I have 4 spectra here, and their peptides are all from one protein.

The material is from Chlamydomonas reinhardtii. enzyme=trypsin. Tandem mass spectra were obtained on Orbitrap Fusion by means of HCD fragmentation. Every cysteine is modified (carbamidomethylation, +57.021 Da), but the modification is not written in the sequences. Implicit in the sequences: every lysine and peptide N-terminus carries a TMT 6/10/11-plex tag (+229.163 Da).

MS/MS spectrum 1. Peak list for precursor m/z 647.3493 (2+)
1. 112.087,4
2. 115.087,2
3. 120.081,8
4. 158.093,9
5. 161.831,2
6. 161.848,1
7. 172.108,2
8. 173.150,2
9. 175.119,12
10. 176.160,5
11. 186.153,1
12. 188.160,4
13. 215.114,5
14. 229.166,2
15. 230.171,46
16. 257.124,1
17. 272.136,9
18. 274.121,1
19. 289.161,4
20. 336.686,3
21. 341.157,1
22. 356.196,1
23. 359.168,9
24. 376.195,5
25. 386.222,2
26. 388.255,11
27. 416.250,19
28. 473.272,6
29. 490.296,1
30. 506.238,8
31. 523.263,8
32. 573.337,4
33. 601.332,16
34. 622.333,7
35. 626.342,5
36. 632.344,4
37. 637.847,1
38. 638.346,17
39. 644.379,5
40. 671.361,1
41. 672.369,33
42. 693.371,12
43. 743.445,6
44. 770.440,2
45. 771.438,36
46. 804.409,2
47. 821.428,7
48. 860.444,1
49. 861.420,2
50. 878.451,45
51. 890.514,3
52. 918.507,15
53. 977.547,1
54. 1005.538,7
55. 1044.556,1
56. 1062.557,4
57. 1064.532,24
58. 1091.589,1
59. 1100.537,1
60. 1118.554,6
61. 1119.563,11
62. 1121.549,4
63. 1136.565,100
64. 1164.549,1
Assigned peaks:
175.119	y1
289.161	y3
376.195	y4
523.263	y5
622.333	y6
693.371	y7
821.428	y8
878.451	y9
416.250	b1
473.272	b2
601.332	b3
672.369	b4
771.438	b5
918.507	b6
1005.538	b7
1062.557	b8
158.093	y1-NH3
215.114	y2-NH3
272.136	y3-NH3
359.168	y4-NH3
506.238	y5-NH3
804.409	y8-NH3
860.444	y9-H2O
861.420	y9-NH3
1044.556	b8-H2O
388.255	a1
573.337	a3
743.445	a5
890.514	a6
977.547	a7
638.346	precursor-H2O 2+
257.124	int GQA
356.196	int GQAV
112.087	imm R-NH3
120.081	imm F
230.171	whole tag
Proposed peptides:
  WGQAVFSGGR (confidence 99%)

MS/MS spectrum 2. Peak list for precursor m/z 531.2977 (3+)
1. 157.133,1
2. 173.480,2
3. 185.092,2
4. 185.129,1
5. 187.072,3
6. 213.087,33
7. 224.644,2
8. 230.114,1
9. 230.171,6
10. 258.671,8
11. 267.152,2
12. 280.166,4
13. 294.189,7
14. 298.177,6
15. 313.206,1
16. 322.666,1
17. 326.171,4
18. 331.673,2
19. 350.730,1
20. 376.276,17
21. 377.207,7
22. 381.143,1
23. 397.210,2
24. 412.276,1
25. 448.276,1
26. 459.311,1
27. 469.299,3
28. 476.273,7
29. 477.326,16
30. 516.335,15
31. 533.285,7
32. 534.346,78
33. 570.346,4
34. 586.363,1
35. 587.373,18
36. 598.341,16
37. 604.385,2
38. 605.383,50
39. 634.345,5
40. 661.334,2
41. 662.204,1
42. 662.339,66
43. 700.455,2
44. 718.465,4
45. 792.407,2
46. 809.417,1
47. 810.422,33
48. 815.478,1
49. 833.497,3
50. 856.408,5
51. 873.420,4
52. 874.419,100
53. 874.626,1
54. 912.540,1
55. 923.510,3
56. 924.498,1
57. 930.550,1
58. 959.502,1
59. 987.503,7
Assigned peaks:
376.276	y1
477.326	y2
534.346	y3
605.383	y4
718.465	y5
833.497	y6
930.550	y7
377.207	b1
476.273	b2
662.339	b4
874.419	b6
987.503	b7
459.311	y2-H2O
516.335	y3-H2O
258.671	y3-H2O 2+
587.373	y4-H2O
294.189	y4-H2O 2+
700.455	y5-H2O
350.730	y5-H2O 2+
815.478	y6-H2O
912.540	y7-H2O
412.276	b2-CH4SO
469.299	b3-CH4SO
598.341	b4-CH4SO
810.422	b6-CH4SO
856.408	b6-H2O
923.510	b7-CH4SO
448.276	a2
634.345	a4
157.133	int IA-CO
185.092	int PD-CO
185.129	int IA
187.072	int GE
213.087	int PD
230.114	int AGT
326.171	int PDI
397.210	int PDIA
230.171	whole tag
Proposed peptides:
  M[+15.9949]VGEPDIAGTK (confidence 99%)

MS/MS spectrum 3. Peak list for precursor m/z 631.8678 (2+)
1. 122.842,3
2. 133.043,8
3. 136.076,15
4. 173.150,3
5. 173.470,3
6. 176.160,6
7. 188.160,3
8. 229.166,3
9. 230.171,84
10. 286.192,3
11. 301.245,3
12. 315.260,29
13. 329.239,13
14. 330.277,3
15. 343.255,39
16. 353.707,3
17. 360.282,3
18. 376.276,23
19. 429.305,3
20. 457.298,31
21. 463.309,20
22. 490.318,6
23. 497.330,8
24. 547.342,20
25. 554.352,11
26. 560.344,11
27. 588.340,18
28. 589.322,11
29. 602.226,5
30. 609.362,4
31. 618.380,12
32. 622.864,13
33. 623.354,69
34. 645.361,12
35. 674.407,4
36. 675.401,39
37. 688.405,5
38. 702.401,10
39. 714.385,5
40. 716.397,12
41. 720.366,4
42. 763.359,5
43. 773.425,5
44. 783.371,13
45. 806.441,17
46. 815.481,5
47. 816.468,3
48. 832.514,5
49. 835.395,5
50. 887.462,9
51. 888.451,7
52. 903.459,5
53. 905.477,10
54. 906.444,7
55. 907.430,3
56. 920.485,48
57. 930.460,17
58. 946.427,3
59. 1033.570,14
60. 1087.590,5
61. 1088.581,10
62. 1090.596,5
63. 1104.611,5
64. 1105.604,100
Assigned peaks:
376.276	y1
490.318	y2
547.342	y3
618.380	y4
675.401	y5
806.441	y6
920.485	y7
343.255	b1
457.298	b2
588.340	b3
645.361	b4
716.397	b5
773.425	b6
887.462	b7
903.459	y7-NH3
315.260	a1
429.305	a2
560.344	a3
688.405	a5
622.864	precursor-H2O 2+
623.354	precursor-NH3 2+
230.171	whole tag
Proposed peptides:
  INMGAGNK (confidence 99%)

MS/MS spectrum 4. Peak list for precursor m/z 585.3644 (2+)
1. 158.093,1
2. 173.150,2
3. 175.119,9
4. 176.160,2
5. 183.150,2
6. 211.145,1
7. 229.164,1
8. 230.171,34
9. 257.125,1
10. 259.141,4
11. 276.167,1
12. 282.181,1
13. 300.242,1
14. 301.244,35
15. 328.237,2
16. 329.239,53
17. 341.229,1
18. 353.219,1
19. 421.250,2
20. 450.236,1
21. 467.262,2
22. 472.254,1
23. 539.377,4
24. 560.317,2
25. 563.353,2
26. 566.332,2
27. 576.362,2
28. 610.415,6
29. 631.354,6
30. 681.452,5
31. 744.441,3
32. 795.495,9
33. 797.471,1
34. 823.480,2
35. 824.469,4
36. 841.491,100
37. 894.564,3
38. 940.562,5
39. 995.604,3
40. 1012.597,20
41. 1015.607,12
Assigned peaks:
175.119	y1
276.167	y2
560.317	y5
631.354	y6
744.441	y7
841.491	y8
421.250	y8 2+
329.239	b1
539.377	b3
610.415	b4
681.452	b5
795.495	b6
894.564	b7
995.604	b8
158.093	y1-NH3
259.141	y2-NH3
472.254	y4-NH3
823.480	y8-H2O
824.469	y8-NH3
301.244	a1
576.362	precursor-H2O 2+
183.150	int PI-CO
211.145	int PI
257.125	int AAN
282.181	int PIA
353.219	int PIAA
467.262	int PIAAN
566.332	int PIAANV
230.171	whole tag
Proposed peptides:
  VPIAANVTR (confidence 99%)

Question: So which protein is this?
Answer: Vegetative cell wall protein gp1 (GP1, Q9FPQ6).

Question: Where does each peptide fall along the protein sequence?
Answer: MVGEPDIAGTK (411-421), WGQAVFSGGR (439-448), VPIAANVTR (488-496), INMGAGNK (534-541).

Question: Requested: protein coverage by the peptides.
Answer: Residue count: 38 covered of 555 total (7%).